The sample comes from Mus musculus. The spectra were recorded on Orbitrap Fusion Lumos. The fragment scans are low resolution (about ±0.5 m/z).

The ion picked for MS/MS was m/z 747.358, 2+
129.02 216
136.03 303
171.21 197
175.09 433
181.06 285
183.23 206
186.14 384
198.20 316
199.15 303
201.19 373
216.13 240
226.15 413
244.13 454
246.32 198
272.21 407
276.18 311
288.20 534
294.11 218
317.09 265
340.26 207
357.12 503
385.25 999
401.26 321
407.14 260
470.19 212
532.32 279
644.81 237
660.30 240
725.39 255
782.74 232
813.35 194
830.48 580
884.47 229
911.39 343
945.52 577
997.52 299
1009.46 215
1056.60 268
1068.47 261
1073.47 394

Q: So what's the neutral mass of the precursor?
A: Mass (neutral) 1492.701 Da, computed as (m/z − 1.00728) × 2.

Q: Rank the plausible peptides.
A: QDLQDM[+15.9949]SQMILR
How sure: almost certain, 98%

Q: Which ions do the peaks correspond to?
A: y1 175.09 | a2 216.13 | b2-H2O 226.15 | b2 244.13 | y2 288.20 | b3-NH3 340.26 | b3 357.12 | y3 401.26 | y4 532.32 | y5 660.30 | y8 1009.46

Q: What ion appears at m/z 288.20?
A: You are looking at y2 at m/z 288.20, which corresponds to the last 2 residues (LR), charge 1+.

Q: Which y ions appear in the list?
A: y1, y2, y3, y4, y5 and y8.